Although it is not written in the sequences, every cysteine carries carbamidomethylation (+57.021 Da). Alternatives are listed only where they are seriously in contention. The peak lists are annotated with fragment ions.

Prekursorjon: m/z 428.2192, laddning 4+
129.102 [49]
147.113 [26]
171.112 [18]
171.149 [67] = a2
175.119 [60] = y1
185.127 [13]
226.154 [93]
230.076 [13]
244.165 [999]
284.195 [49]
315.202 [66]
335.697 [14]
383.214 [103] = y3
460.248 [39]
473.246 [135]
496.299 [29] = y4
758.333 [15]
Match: VVNVRDASDEEIAHR
Confidence: 60%
Alternatives: another sequence or form (prob. 40%)

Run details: Sample organism: Pseudomonas putida KT2440. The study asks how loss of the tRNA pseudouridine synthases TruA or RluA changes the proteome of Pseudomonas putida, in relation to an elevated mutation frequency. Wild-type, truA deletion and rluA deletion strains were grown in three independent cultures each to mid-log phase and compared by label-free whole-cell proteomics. Experimental condition: strain: PaW85 (KT2440 isogenic); material: whole cells; genotype: rluA deletion; medium: M9 glucose + casamino acids; time: mid-log phase. Enzyme used for proteolysis: trypsin. Measurements were performed with LTQ Orbitrap XL as the instrument.